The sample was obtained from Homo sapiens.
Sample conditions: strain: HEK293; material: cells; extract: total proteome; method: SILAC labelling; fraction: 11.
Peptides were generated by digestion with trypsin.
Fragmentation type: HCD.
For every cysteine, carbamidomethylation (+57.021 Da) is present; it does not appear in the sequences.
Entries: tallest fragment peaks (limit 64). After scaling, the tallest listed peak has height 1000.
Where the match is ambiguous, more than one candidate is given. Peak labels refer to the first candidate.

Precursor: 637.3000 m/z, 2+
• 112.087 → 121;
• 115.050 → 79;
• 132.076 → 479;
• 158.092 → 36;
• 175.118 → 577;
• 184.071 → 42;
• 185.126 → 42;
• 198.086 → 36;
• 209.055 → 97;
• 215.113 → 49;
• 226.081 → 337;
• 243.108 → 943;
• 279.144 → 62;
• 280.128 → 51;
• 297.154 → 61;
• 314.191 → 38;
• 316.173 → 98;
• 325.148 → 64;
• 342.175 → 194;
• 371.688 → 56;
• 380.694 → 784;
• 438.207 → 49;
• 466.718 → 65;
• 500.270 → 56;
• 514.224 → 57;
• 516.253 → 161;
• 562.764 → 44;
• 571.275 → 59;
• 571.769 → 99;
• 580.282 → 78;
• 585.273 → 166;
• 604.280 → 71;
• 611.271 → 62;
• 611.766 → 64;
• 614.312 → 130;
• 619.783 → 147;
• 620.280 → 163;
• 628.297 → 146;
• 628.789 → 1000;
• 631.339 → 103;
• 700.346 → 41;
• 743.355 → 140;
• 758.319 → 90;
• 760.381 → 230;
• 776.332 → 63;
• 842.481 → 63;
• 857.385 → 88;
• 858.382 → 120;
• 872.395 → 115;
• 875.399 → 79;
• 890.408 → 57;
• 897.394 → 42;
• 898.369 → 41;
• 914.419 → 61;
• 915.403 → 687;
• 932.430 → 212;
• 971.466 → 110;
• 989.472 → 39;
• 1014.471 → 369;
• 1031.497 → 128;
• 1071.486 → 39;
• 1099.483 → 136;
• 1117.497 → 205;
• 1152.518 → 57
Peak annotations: 112.087 immonium R-NH3; 158.092 y1-NH3+; 175.118 y1+; 215.113 a2+; 226.081 b2-NH3+; 243.108 b2+; 314.191 y2-NH3+; 325.148 b3-NH3+; 342.175 b3+; 371.688 y5-H2O++; 380.694 y5++; 438.207 y6++; 466.718 y7++; 500.270 y3-NH3+; 514.224 b5+; 516.253 y8++; 571.275 y9-H2O++; 571.769 y9-NH3++; 580.282 y9++; 614.312 y4-NH3+; 628.297 p-H2O++; 628.789 p-NH3++; 631.339 y4+; 743.355 y5-NH3+; 760.381 y5+; 858.382 y6-NH3+; 914.419 y7-H2O+; 915.403 y7-NH3+; 932.430 y7+; 1014.471 y8-NH3+; 1031.497 y8+; 1071.486 a9+; 1099.483 b9+
Leading candidate: NQVGDENWRR
Assignment confidence: confident
Modified residues: none
Formula: C52H80N20O18
Calculated mass: 1272.5959 Da
Explained intensity: 72%
Precursor neutral mass: 1272.585 Da